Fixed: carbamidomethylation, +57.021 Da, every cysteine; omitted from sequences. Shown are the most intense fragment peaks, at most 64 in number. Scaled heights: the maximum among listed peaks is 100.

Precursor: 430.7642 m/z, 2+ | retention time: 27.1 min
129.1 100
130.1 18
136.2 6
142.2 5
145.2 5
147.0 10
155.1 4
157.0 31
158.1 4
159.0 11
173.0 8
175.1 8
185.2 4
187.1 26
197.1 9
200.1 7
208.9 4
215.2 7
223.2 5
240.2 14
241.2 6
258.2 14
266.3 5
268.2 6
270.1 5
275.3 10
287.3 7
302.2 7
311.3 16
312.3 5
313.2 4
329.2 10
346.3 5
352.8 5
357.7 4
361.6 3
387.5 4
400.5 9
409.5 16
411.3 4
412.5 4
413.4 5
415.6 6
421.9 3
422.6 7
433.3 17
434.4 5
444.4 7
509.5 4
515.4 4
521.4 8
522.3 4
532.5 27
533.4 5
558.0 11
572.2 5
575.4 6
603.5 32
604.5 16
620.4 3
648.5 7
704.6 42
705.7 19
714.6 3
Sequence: [Carbamyl]-ITAVSAKK
Est. probability: 0.80
Other candidates: something else, 0.20
Interpreted peaks: 129.1 -> a1; 147.0 -> y1; 157.0 -> b1; 240.2 -> b2-H2O; 258.2 -> b2; 275.3 -> y2; 311.3 -> b3-H2O; 329.2 -> b3; 346.3 -> y3; 433.3 -> y4; 434.4 -> y4 iso1; 532.5 -> y5; 533.4 -> y5 iso1; 603.5 -> y6; 604.5 -> y6 iso1; 704.6 -> y7; 705.7 -> y7 iso1; 714.6 -> b7

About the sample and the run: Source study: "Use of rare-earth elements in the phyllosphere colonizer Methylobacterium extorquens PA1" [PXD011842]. Sample species: Methylorubrum extorquens PA1. The sample: strain: PA1; material: bacterial cells. Enzyme: trypsin. The instrument was Orbitrap Fusion, and the fragmentation method was HCD. Fragments were measured at unit resolution, so match them within 0.5 m/z.